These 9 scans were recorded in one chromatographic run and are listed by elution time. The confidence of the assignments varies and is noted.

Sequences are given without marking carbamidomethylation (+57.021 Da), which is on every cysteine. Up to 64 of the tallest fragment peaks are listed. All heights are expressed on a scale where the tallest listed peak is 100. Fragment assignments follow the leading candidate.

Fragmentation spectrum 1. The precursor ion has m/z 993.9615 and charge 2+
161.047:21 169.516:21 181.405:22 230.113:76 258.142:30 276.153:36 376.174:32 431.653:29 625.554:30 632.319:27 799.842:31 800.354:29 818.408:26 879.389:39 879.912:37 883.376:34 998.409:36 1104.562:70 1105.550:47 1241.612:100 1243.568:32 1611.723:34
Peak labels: 230.113 = b2+, 258.142 = y2-H2O+, 276.153 = y2+, 632.319 = y5+, 799.842 = b13++, 883.376 = b7+, 1104.562 = y9+, 1241.612 = y10+, 1611.723 = y13-NH3+
Top hit: TQEQCVHNETKNELEK - 0.90
Calculated mass: 1985.9113 Da
Precursor error: -1.4 ppm
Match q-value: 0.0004
Species: Homo sapiens

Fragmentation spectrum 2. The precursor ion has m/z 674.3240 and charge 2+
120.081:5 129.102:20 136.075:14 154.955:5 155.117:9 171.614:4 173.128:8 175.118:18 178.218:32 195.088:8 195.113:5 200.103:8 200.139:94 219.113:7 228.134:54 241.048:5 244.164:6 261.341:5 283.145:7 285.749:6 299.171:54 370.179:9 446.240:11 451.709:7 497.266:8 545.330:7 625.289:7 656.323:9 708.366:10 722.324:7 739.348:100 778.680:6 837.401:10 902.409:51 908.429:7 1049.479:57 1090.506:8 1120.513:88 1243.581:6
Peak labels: 120.081 = imm. F, 136.075 = imm. Y, 175.118 = y1+, 200.139 = a2+, 219.113 = int AF, 228.134 = b2+, 299.171 = b3+, 370.179 = y6++, 446.240 = b4+, 451.709 = y7++, 722.324 = y6-NH3+, 739.348 = y6+, 902.409 = y7+, 1049.479 = y8+, 1120.513 = y9+
Top hit: NIAFYPSNHER - 0.99
Calculated mass: 1346.6367 Da
Precursor error: -2.4 ppm
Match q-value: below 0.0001
Species: Homo sapiens

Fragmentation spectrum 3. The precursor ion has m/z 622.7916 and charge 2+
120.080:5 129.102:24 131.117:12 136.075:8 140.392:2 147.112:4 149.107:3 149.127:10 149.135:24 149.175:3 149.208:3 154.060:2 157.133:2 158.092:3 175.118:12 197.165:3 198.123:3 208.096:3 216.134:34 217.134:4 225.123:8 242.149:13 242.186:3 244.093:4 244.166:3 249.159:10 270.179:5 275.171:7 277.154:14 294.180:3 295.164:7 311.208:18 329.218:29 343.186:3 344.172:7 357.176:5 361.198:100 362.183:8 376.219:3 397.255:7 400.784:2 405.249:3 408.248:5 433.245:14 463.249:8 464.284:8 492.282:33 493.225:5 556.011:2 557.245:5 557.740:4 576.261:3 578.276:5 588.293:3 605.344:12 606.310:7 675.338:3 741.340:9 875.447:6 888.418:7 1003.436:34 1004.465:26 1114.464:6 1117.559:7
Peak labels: 120.080 = imm. F, 129.102 = y1-H2O+, 136.075 = imm. Y, 147.112 = y1+, 225.123 = b2-NH3+, 242.149 = b2+, 275.171 = y3+, 357.176 = b3+, 376.219 = y4+, 463.249 = y5+, 557.245 = y10-H2O++, 557.740 = y10-NH3++, 578.276 = y6+, 741.340 = y7+, 1003.436 = y9+, 1114.464 = y10-NH3+
Top hit: LQDFYDSTAGK - 0.99
Calculated mass: 1243.5721 Da
Precursor error: -2.8 ppm
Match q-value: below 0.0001
Species: Homo sapiens

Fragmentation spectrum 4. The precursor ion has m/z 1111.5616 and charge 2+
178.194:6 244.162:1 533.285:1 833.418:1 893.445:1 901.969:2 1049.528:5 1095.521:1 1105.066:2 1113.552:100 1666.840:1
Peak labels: 833.418 = y7+
Top hit: TLKPGTM[+15.9949]SPEAFLQEAQVMK - 0.55

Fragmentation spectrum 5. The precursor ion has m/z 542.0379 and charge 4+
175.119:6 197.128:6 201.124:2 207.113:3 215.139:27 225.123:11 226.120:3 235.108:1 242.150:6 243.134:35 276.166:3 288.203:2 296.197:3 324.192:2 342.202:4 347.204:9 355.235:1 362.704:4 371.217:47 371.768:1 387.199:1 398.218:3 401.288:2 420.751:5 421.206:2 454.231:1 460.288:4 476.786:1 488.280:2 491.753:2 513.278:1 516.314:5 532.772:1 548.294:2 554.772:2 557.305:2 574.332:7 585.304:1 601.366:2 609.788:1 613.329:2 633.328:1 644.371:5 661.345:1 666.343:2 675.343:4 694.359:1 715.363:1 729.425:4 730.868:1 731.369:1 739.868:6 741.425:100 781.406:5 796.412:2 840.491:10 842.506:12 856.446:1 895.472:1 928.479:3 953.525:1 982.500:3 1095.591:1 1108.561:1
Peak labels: 175.119 = y1+, 276.166 = y2+, 347.204 = y3+, 398.218 = b3+, 460.288 = y4+, 513.278 = y13+++, 554.772 = b9++, 557.305 = y5-NH3+, 574.332 = y5+, 666.343 = b11-H2O++, 675.343 = b11++, 730.868 = b12-H2O++, 731.369 = b12-H2O++ isotope, 739.868 = b12++, 796.412 = b13++
Top hit: LFHTETLEHLQEINIATR - 0.90
Calculated mass: 2164.1277 Da
Precursor error: -2.4 ppm
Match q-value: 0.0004
Species: Homo sapiens
Another precursor seems to contribute: ELVPQDLIR/2 at m/z 541.81, with 243.134 = b2+, 288.203 = y2+, 342.202 = b3+, 401.288 = y3+, 516.314 = y4+, 644.371 = y5+, 741.425 = y6+, 840.491 = y7+

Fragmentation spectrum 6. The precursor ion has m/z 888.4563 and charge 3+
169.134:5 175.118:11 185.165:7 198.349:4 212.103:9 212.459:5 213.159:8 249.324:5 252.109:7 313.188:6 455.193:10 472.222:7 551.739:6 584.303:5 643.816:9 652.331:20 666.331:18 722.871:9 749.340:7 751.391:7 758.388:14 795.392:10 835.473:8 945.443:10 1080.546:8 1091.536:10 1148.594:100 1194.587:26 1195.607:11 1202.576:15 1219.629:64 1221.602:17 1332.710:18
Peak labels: 175.118 = y1+, 185.165 = a2+, 213.159 = b2+, 252.109 = int NH, 313.188 = int LQA, 666.331 = b12++, 722.871 = b13++, 751.391 = b7+, 758.388 = b14++, 835.473 = y7+, 1080.546 = b10+, 1148.594 = y10+, 1194.587 = b11+, 1219.629 = y11+, 1332.710 = y12+
Top hit: VLQAAHMLTDNHLAPSEEYGLVVR - 0.90
Calculated mass: 2662.3537 Da
Precursor error: -2.5 ppm
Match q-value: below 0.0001
Species: Homo sapiens

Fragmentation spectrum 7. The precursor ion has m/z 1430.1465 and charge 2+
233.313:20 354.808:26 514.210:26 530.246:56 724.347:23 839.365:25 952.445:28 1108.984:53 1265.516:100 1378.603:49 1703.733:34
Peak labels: 514.210 = int PQQC, 530.246 = b5+, 724.347 = int PQQCPI, 1108.984 = y18++, 1265.516 = y10+, 1378.603 = y11+, 1703.733 = y14+
Top hit: TDLEAIPQQCPIDLPCQVTGCQCR - 0.60

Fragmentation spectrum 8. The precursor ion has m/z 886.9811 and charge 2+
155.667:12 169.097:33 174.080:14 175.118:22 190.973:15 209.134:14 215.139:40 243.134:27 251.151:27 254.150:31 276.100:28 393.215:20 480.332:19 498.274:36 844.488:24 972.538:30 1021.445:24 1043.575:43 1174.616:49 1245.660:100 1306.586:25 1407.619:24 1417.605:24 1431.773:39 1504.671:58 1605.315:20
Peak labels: 215.139 = a2+, 243.134 = b2+, 844.488 = y7+, 972.538 = y8+, 1043.575 = y9+, 1174.616 = y10+, 1245.660 = y11+, 1431.773 = y13+
Top hit: EIVSVAMAQALEEVRK - 0.90
Calculated mass: 1771.9502 Da
Precursor error: -1.5 ppm
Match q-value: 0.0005
Species: Homo sapiens

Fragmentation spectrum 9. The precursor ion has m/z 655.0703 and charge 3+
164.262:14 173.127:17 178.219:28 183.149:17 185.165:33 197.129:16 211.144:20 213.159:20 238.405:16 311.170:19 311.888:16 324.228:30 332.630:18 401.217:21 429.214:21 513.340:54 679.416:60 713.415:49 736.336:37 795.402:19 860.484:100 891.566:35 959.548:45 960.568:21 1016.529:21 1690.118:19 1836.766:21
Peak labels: 183.149 = int PL-CO, 185.165 = a2+, 197.129 = int VP, 211.144 = int PL, 213.159 = b2+, 324.228 = int PLL, 513.340 = y5+, 679.416 = int PLLLNQ, 713.415 = y7+, 860.484 = y8+, 891.566 = b8+, 959.548 = y9+
Top hit: LVPLLLNQLVFAEPVAVK - 0.90
Calculated mass: 1962.1918 Da
Precursor error: -1.4 ppm
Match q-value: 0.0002
Species: Homo sapiens

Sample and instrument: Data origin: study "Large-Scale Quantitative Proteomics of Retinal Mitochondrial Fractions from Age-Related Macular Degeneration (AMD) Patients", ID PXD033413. The sample was sourced from Homo sapiens. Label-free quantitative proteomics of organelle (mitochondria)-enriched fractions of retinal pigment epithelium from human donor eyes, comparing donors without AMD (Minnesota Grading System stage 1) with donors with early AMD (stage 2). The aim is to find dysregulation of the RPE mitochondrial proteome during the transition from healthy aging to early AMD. Experimental condition: material: retinal pigment epithelium, organelle-enriched fraction; clinical group: early AMD (Minnesota Grading System stage 2). Proteins were digested with trypsin. Instrument | Orbitrap Fusion Lumos.